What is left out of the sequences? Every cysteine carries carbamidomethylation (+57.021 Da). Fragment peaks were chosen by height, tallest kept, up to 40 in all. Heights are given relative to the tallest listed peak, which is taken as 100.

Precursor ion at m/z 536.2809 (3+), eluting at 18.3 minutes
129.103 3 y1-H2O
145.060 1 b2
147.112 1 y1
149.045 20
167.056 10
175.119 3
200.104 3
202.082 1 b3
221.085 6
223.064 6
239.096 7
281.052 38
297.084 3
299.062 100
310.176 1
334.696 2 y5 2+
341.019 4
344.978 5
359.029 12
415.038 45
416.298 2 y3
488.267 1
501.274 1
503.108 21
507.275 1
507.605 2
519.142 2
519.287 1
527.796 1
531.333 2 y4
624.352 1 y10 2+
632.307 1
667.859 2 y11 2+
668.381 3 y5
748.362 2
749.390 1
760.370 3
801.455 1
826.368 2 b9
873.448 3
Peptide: SGGASHSELIHN(+0.98)LRK [fairly high]
Mods: deamidation on N12
Chemical formula: C67H111N23O23
Intensity explained: 7%
Bond coverage: 9 of 14
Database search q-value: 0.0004
Order not shown by the fragments: S1-G2, H6-L9, L13-R14

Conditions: The origin of the sample is Homo sapiens. The sample: strain: HEK293A; material: cell lysate immunoprecipitate; extract: S-protein agarose pull-down, SDS-PAGE gel slices, trypsin digest. Peptides were produced with trypsin as the protease. Tandem mass spectra were obtained on LTQ Orbitrap Elite by means of HCD fragmentation.